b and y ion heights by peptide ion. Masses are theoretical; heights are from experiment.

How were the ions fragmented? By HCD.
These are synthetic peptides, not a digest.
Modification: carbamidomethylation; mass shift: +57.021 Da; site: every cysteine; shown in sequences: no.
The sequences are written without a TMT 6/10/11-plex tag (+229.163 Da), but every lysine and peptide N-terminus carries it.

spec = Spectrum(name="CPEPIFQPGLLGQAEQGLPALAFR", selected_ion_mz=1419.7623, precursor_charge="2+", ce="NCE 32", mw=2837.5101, mz=[390.201,616.296,1101.560,674.398,1737.965,826.433,973.501,1357.722,972.562,1225.166,175.119,844.504,393.224,1112.118,1172.642,869.486,1470.806,322.187,713.349,1481.802,1255.634,506.309,1368.718,787.482,487.254,577.346,1300.701], intensity=[999,939,919,539,410,400,400,190,180,170,130,130,100,90,90,80,80,70,70,70,60,50,50,40,30,30,30], annotation=["b(1)","b(3)","b(7)","y(6)","y(17)","b(5)","b(6)","y(13)","y(9)","y(23)^2","y(1)","y(8)","y(3)","y(21)^2","y(11)","y(17)^2","y(14)","y(2)","b(4)","b(11)","b(9)","y(4)","b(10)","y(7)","b(2)","y(5)","y(12)"])

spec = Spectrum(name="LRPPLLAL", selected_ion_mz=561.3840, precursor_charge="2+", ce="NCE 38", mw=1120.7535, mz=[460.318,495.837,403.776,203.139,132.102,623.413,499.355,806.545,919.629,343.254,779.514,347.234,990.666,316.223,526.360], intensity=[999,719,450,440,280,240,170,150,140,90,90,80,50,30,20], annotation=["b(6)^2","b(7)^2","b(5)^2","y(2)","y(1)","y(6)","b(2)","b(5)","b(6)","b(1)","y(7)","b(4)^2","b(7)","y(3)","y(5)"])

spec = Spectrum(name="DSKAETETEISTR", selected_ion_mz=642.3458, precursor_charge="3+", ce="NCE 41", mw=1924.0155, mz=[725.377,790.920,175.119,610.332,660.856,476.283,495.287,345.197,706.373,936.463,781.919,1136.543,545.811,875.959,1065.506,363.199,395.247,430.766,835.416,432.229,605.325,276.167,747.404,825.435,989.567,1449.747], intensity=[999,480,450,450,390,340,320,300,230,220,180,170,160,150,110,100,100,100,90,70,70,60,60,60,10,10], annotation=["b(9)^2","y(12)^2","y(1)","b(7)^2","b(8)^2","y(4)","b(5)^2","b(1)","y(6)","y(8)","b(10)^2","y(10)","b(6)^2","b(12)^2","y(9)","y(3)","b(3)^2","b(4)^2","y(7)","b(2)","y(5)","y(2)","y(11)^2","b(11)^2","b(5)","b(9)"])

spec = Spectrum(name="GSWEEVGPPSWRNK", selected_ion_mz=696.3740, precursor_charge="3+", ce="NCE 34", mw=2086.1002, mz=[635.367,818.388,699.888,585.833,974.478,689.346,557.322,376.276,917.457,490.319,560.303,857.449,764.409,799.402,374.224,1170.658,287.192,416.753,900.965,508.796,856.423,1016.584,1113.637,919.531,323.714], intensity=[999,746,535,464,450,436,380,295,267,211,169,169,155,155,141,127,113,113,84,70,70,70,56,42,28], annotation=["y(9)^2","b(5)","y(10)^2","y(8)^2","b(7)","b(4)","y(7)^2","y(1)","b(6)","y(2)","b(3)","y(12)^2","y(11)^2","b(12)^2","b(2)","y(8)","b(1)","y(4)^2","y(13)^2","y(6)^2","b(13)^2","y(6)","y(7)","y(5)","y(3)^2"])